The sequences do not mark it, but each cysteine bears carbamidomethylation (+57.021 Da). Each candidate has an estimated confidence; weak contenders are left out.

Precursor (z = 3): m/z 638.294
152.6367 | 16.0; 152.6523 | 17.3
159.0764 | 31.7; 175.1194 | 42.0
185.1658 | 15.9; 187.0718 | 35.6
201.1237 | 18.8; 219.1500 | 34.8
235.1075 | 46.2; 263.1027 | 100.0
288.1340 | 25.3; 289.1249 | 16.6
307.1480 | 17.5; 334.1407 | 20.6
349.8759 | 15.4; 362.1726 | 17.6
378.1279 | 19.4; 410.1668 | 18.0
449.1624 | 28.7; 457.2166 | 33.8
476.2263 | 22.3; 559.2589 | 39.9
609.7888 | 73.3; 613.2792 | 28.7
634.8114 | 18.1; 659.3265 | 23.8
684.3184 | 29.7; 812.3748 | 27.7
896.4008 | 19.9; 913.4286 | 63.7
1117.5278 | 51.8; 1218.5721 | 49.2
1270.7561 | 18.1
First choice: ADFDFVTGFTQAHWDR
Match confidence: 99%
Monoisotopic mass: 1911.8540 Da; Matched intensity: 81%; From protein: Translocon-associated protein subunit beta (RvY_10211-1, A0A1D1VEG2); Residues: 71-86; Organism: Ramazzottius varieornatus; Neutral mass: 1911.860 Da
Explained peaks: a2 159.0764; y1 175.1194; b2 187.0718; int VT 201.1237; int DF-28 235.1075; int DF 263.1027; y4^2+ 307.1480; b3 334.1407; int DFV 362.1726; int DFD 378.1279; b4 449.1624; y7^2+ 457.2166; y3 476.2263; y9^2+ 559.2589; y10^2+ 609.7888; y4 613.2792; y11^2+ 659.3265; y5 684.3184; y6 812.3748; y7-17 896.4008; y7 913.4286; y9 1117.5278; y10 1218.5721

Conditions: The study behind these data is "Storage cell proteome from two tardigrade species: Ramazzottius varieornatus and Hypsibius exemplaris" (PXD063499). Species in the dataset: Ramazzottius varieornatus and Hypsibius exemplaris. Conditions of this sample: material: storage cells; treatment: starved 48 h. Digestion: trypsin. Run on Orbitrap Exploris 480, fragmented with HCD.